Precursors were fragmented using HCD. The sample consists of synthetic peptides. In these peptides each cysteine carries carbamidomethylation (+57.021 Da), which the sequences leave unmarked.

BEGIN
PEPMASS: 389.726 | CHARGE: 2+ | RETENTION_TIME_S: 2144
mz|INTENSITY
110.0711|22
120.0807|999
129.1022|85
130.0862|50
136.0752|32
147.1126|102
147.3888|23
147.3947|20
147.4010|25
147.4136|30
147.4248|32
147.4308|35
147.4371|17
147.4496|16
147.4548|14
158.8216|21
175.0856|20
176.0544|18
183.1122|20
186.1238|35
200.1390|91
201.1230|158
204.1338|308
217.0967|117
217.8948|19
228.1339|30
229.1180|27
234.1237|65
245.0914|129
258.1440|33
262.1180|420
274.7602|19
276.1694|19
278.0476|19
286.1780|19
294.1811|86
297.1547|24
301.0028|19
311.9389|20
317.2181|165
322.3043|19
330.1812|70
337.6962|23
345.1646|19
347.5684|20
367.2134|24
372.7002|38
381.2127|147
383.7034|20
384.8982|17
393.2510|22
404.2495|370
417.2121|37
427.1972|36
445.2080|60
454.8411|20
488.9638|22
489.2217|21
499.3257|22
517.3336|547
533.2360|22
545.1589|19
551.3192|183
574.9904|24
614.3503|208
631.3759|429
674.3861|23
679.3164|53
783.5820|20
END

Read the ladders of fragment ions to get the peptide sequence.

The neutral mass of the precursor (m/z 389.726, 2+) is 777.437 Da.

Stepping through the y ions from the C-terminus, beginning from water plus a proton (19.018):
y1 147.1126: +128.0948 = K
y2 204.1338: +57.0212 = G
y3 317.2181: +113.0843 = L/I
y4 404.2495: +87.0314 = S
y5 517.3336: +113.0841 = L/I
y6 631.3759: +114.0423 = N
The last y ion falls 147.07 short of MH+, which corresponds to F

Assigned peptide FNISLGK, theoretical mass 777.438 Da. Note that the steps do not separate L from I.

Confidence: 99%
Assigned peaks: 120.0807 imm(F); 129.1022 y1-H2O; 130.0862 y1-NH3; 147.1126 y1; 183.1122 int IS-H2O; 186.1238 y2-H2O; 200.1390 int NI-CO; 201.1230 int IS; 204.1338 y2; 228.1339 int NI; 234.1237 a2; 245.0914 b2-NH3; 258.1440 int SLG; 262.1180 b2; 317.2181 y3; 381.2127 prec-NH3 2+; 404.2495 y4; 445.2080 b4-NH3; 499.3257 y5-H2O; 517.3336 y5; 614.3503 y6-NH3; 631.3759 y6